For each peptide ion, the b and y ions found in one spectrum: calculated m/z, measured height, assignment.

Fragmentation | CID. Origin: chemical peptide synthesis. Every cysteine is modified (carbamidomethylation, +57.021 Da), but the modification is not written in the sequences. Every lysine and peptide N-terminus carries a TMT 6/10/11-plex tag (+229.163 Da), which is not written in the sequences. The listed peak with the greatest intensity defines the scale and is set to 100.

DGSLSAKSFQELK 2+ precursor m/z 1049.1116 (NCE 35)
    ion 345.197: 18 [b1]
    ion 376.276: 23 [y1]
    ion 402.219: 2 [b2]
    ion 489.360: 15 [y2]
    ion 490.784: 2 [y6 2+]
    ion 559.335: 2 [b7 2+]
    ion 602.335: 6 [b4]
    ion 602.851: 5 [b8 2+]
    ion 618.402: 5 [y3]
    ion 669.413: 4 [y7 2+]
    ion 676.385: 1 [b9 2+]
    ion 689.367: 7 [b5]
    ion 704.932: 4 [y8 2+]
    ion 740.414: 4 [b10 2+]
    ion 746.461: 6 [y4]
    ion 748.448: 6 [y9 2+]
    ion 760.404: 4 [b6]
    ion 804.990: 20 [y10 2+]
    ion 848.506: 2 [y11 2+]
    ion 861.477: 11 [b12 2+]
    ion 877.017: 100 [y12 2+]
    ion 893.529: 9 [y5]
    ion 980.561: 20 [y6]
    ion 1117.662: 12 [b7]
    ion 1204.694: 4 [b8]
    ion 1337.819: 6 [y7]
    ion 1351.762: 5 [b9]
    ion 1408.856: 5 [y8]
    ion 1479.821: 6 [b10]
    ion 1495.888: 7 [y9]
    ion 1608.863: 13 [b11]
    ion 1696.005: 1 [y11]
    ion 1721.947: 12 [b12]
    ion 1753.026: 16 [y12]

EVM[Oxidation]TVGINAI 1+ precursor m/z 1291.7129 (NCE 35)
    ion 359.213: 1 [b1]
    ion 430.266: 5 [y4]
    ion 458.281: 14 [b2]
    ion 605.317: 13 [b3]
    ion 687.404: 2 [y7]
    ion 706.364: 22 [b4]
    ion 805.433: 69 [b5]
    ion 834.439: 2 [y8]
    ion 862.454: 44 [b6]
    ion 933.507: 2 [y9]
    ion 975.538: 100 [b7]
    ion 1089.581: 58 [b8]
    ion 1160.618: 86 [b9]

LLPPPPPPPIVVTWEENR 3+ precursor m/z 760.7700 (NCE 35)
    ion 289.162: 3 [y2]
    ion 343.254: 16 [b1]
    ion 418.204: 9 [y3]
    ion 456.338: 100 [b2]
    ion 467.225: 2 [y7 2+]
    ion 516.759: 2 [y8 2+]
    ion 547.247: 16 [y4]
    ion 553.391: 19 [b3]
    ion 573.301: 3 [y9 2+]
    ion 621.828: 9 [y10 2+]
    ion 650.444: 7 [b4]
    ion 670.354: 52 [y11 2+]
    ion 718.880: 72 [y12 2+]
    ion 733.326: 55 [y5]
    ion 747.497: 21 [b5]
    ion 767.407: 5 [y13 2+]
    ion 815.933: 48 [y14 2+]
    ion 834.374: 22 [y6]
    ion 844.549: 10 [b6]
    ion 864.459: 10 [y15 2+]
    ion 912.986: 67 [y16 2+]
    ion 933.442: 16 [y7]
    ion 941.602: 3 [b7]
    ion 969.528: 5 [y17 2+]
    ion 1032.511: 9 [y8]
    ion 1135.708: 3 [b9]
    ion 1145.595: 3 [y9]
    ion 1242.648: 12 [y10]
    ion 1248.792: 2 [b10]
    ion 1339.700: 28 [y11]
    ion 1347.860: 2 [b11]
    ion 1436.753: 17 [y12]
    ion 1533.806: 9 [y13]

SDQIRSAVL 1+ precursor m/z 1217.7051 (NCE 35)
    ion 432.229: 9 [b2]
    ion 545.341: 2 [y5]
    ion 560.288: 9 [b3]
    ion 658.425: 4 [y6]
    ion 673.372: 15 [b4]
    ion 786.483: 100 [y7]
    ion 829.473: 15 [b5]
    ion 901.510: 6 [y8]
    ion 916.505: 5 [b6]
    ion 987.542: 12 [b7]
    ion 1086.610: 43 [b8]

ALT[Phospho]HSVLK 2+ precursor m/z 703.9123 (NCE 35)
    ion 301.207: 9 [b1]
    ion 376.276: 28 [y1]
    ion 414.291: 15 [b2]
    ion 489.360: 24 [y2]
    ion 497.270: 88 [y6 2+]
    ion 516.278: 3 [b7 2+]
    ion 553.812: 1 [y7 2+]
    ion 588.428: 17 [y3]
    ion 595.305: 5 [b3]
    ion 675.460: 100 [y4]
    ion 732.364: 2 [b4]
    ion 812.519: 83 [y5]
    ion 819.396: 3 [b5]
    ion 918.465: 4 [b6]
    ion 993.533: 3 [y6]
    ion 1031.549: 15 [b7]
    ion 1106.617: 3 [y7]

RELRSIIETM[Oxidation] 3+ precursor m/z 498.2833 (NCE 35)
    ion 166.053: 14 [y1]
    ion 267.101: 14 [y2]
    ion 549.353: 19 [b7 2+]
    ion 613.875: 100 [b8 2+]
    ion 664.398: 48 [b9 2+]

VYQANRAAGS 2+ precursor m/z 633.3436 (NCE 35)
    ion 231.127: 6 [y5 2+]
    ion 305.146: 1 [y4]
    ion 329.239: 46 [b1]
    ion 461.247: 6 [y5]
    ion 481.274: 72 [b6 2+]
    ion 492.302: 30 [b2]
    ion 516.793: 20 [b7 2+]
    ion 552.312: 46 [b8 2+]
    ion 575.290: 9 [y6]
    ion 580.822: 86 [b9 2+]
    ion 620.361: 33 [b3]
    ion 646.327: 17 [y7]
    ion 691.398: 30 [b4]
    ion 774.385: 24 [y8]
    ion 805.441: 17 [b5]
    ion 937.449: 100 [y9]
    ion 961.542: 1 [b6]
    ion 1032.579: 1 [b7]